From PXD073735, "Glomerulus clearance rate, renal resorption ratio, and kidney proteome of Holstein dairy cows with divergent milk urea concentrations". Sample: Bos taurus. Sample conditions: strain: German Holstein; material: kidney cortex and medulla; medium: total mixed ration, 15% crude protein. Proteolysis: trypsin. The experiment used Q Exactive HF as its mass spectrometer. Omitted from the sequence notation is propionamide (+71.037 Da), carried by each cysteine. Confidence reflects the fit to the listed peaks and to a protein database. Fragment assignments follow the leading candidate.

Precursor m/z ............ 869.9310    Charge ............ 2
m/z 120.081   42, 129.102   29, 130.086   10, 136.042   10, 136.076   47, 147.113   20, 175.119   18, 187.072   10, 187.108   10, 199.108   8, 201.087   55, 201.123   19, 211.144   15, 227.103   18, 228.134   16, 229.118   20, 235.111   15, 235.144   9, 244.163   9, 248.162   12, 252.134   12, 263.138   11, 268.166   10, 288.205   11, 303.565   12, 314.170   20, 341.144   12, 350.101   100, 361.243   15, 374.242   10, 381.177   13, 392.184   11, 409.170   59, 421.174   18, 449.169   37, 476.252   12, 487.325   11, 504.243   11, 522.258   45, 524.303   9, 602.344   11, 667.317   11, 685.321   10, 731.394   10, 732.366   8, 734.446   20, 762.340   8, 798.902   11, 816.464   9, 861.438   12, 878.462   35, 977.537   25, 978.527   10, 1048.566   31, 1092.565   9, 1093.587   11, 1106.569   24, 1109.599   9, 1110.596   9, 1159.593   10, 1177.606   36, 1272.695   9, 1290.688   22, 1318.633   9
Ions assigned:
147.113	y1
374.242	y3
487.325	y4
602.344	y5
731.394	y6
878.462	y7
977.537	y8
1048.566	y9
1177.606	y10
1290.688	y11
187.072	b2
350.101	b3
449.169	b4
762.340	b7
129.102	y1-H2O
130.086	y1-NH3
861.438	y7-NH3
1159.593	y10-H2O
1272.695	y11-H2O
421.174	a4
314.170	IEA internal
120.081	Imm-F
Top hit: ADM(diox)VIEAVFEDLNLK
Match probability: 90%
Modifications: dioxidation on M3 | Calculated monoisotopic mass: 1737.8495 Da | Error: -1.2 ppm | Matched intensity: 43% | Backbone bonds with an ion: 12 of 14 | Neutral mass: 1737.847 Da